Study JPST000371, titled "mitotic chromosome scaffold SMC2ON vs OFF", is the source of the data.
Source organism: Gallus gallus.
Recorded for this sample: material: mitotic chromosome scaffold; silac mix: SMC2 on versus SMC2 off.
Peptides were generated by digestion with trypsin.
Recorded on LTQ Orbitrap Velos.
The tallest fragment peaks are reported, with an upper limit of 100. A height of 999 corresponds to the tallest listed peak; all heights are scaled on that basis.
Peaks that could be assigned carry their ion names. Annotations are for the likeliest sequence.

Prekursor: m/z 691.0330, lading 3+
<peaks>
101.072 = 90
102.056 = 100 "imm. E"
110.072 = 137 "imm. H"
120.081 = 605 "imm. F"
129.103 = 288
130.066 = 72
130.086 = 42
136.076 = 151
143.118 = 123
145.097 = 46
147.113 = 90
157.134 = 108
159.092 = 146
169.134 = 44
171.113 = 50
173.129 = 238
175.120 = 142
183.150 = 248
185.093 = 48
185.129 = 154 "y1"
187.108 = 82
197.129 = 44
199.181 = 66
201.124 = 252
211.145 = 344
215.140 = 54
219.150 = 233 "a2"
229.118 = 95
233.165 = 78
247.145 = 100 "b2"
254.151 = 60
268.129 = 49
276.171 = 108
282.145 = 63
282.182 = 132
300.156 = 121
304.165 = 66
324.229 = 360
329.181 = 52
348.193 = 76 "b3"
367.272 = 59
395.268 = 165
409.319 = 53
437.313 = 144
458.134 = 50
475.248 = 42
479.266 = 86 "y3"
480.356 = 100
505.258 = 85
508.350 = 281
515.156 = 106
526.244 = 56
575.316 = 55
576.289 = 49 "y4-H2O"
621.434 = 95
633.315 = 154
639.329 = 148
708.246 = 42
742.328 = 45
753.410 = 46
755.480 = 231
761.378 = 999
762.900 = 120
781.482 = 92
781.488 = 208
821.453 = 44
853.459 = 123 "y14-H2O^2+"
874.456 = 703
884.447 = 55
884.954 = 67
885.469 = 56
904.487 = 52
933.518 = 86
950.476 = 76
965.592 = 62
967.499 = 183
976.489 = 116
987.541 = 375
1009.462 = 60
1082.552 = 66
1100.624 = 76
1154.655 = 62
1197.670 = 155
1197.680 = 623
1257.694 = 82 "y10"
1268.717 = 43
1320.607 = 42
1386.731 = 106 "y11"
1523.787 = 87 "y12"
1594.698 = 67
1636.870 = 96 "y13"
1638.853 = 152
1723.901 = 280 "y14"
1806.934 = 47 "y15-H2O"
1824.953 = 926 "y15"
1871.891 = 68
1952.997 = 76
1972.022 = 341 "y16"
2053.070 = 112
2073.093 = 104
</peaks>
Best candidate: VFTSLHESR(+10)PLSLDFFR(+10)
Certainty: confident, 99%
PTMs: a heavy SILAC label on R9 and a heavy SILAC label on R17
Theoretical neutral mass: 2070.0801 Da
Bond coverage: 9 of 16
Precursor neutral mass: 2070.077 Da